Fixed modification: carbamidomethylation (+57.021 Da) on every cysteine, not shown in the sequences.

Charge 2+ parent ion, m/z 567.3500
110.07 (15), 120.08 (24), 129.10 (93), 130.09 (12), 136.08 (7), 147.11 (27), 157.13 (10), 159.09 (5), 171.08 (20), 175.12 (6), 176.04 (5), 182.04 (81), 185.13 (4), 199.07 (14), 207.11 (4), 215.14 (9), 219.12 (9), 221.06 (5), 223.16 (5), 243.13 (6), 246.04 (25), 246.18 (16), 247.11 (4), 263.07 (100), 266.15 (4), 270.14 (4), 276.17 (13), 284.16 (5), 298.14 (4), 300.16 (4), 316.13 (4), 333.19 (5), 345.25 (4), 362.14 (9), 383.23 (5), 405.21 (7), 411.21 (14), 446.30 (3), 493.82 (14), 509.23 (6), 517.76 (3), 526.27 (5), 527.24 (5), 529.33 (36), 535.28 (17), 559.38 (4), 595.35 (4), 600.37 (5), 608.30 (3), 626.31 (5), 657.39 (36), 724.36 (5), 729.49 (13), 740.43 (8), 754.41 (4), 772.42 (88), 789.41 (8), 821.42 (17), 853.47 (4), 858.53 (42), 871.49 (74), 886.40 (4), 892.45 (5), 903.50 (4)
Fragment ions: 120.08 -> imm F, 129.10 -> y1-H2O, 130.09 -> y1-NH3, 147.11 -> y1, 246.18 -> y2, 276.17 -> b2, 300.16 -> internal-EAV, 345.25 -> y3, 405.21 -> b3, 446.30 -> y4, 493.82 -> y9²⁺, 559.38 -> y5, 729.49 -> y7, 772.42 -> b7-NH3, 858.53 -> y8, 871.49 -> b8-NH3
ID: FKEAVLTVVK 0.99
Modifications: none
Error: -0.1 ppm
Explained intensity: 44%
Bond coverage: 8 of 9
Residues whose order the peaks leave open: A4-V5
Probably mixed in: DM[Oxidation]VDGAPSVVK (2+), giving 263.07 -> b2, 362.14 -> b3, 529.33 -> y5, 600.37 -> y6, 657.39 -> y7

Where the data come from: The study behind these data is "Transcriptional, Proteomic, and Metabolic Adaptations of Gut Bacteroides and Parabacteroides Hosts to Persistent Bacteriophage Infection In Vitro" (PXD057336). Proteins were proteolysed with trypsin. Which instrument and fragmentation? Orbitrap Exploris 480 and HCD.